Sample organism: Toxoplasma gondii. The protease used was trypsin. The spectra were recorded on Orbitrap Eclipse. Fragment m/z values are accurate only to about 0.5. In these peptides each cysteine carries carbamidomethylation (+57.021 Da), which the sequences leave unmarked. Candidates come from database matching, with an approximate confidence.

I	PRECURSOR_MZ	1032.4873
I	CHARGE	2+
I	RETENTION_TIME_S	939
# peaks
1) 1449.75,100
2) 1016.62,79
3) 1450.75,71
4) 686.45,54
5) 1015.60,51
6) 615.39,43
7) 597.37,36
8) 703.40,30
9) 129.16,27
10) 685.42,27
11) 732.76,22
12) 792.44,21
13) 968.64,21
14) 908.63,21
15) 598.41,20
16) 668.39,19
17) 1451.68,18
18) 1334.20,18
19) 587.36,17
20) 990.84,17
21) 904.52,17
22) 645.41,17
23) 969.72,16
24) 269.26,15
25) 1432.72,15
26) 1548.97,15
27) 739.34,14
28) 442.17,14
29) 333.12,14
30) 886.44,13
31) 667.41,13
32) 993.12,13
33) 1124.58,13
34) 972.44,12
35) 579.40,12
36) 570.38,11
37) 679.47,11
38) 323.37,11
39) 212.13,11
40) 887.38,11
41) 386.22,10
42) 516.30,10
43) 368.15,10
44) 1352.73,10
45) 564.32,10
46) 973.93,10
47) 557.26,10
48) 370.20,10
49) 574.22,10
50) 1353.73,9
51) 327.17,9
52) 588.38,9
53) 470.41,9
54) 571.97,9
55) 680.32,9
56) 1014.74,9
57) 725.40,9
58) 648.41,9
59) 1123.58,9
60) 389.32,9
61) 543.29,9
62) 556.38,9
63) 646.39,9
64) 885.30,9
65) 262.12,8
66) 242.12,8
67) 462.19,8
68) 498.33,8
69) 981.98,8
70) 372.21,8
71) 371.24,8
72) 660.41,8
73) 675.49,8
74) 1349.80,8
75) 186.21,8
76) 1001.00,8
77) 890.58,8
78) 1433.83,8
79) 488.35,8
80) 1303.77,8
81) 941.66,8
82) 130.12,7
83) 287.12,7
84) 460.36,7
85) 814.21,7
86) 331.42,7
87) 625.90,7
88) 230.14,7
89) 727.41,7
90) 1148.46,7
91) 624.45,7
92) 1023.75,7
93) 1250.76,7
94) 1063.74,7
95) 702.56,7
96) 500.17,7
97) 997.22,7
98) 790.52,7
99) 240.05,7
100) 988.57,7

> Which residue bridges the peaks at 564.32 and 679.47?
Gap: 115.15 | Match: aspartate (D) | Residue mass: 115.03

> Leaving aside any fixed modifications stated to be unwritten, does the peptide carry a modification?
None.

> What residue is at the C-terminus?
Lysine (K)

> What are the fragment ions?
129.16 is y1-H2O, 212.13 is b2-H2O, 230.14 is b2, 488.35 is a5, 498.33 is b5-H2O, 516.30 is b5, 564.32 is y5, 587.36 is a6, 597.37 is b6-H2O, 615.39 is b6, 648.41 is y12^2+, 679.47 is y6, 725.40 is y14^2+, 790.52 is y7-NH3, 890.58 is y8-H2O, 908.63 is y8, 941.66 is b10, 968.64 is y19^2+, 1023.75 is p-H2O^2+, 1123.58 is y10, 1352.73 is y13, 1353.73 is y13 13C, 1432.72 is y14-NH3, 1433.83 is y14-NH3 13C, 1449.75 is y14, 1450.75 is y14 13C, 1548.97 is y15

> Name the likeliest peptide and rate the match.
1. KTQGTVPGGDSQTQDTCGVK (confidence 0.99)

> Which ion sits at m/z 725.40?
mz=725.40; ion=y14^2+; description=the last 14 residues (PGGDSQTQDTCGVK), charge 2+

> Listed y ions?
y5, y6, y8, y10, y12, y13, y14, y15 and y19.

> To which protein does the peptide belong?
Transmembrane protein (TGME49_239610, A0A125YFL5), residues 141 to 160.

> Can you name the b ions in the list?
b2, b5, b6 and b10.